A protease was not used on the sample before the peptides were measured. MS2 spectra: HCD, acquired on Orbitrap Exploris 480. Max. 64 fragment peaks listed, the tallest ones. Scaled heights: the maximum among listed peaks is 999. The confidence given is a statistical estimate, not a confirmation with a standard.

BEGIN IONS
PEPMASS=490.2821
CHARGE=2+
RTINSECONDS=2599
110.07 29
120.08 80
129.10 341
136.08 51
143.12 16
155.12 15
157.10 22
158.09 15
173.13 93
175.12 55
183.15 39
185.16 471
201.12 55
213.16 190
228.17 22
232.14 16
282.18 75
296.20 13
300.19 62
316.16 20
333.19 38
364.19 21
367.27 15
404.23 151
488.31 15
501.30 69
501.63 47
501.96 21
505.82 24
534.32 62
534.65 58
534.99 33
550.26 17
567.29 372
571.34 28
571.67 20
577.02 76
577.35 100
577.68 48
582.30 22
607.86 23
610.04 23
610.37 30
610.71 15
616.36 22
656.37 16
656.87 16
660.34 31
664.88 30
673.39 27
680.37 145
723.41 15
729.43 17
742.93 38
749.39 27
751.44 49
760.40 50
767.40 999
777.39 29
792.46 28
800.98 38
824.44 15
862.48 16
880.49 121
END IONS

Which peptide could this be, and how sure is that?
VLSLYATGR - almost certain

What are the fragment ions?
Y immonium at 136.08, y1-NH3 at 158.09, internal-LS-CO at 173.13, y1 at 175.12, a2 at 185.16, internal-LS at 201.12, b2 at 213.16, y2 at 232.14, b3-H2O at 282.18, b3 at 300.19, y3-NH3 at 316.16, y3 at 333.19, internal-SLY at 364.19, y4 at 404.23, y5-NH3 at 550.26, y5 at 567.29, y6 at 680.37, y7-H2O at 749.39, y7 at 767.40, y8-H2O at 862.48, y8 at 880.49

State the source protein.
Beta-centractin (ACTR1B, P42025, Homo sapiens), residues 144 to 152; it is shared, with other genes numbering 1.

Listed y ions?
y1, y2, y3, y4, y5, y6, y7 and y8.

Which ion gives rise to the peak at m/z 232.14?
The m/z 232.14 peak is y2, meaning the last 2 residues (GR), charge 1+.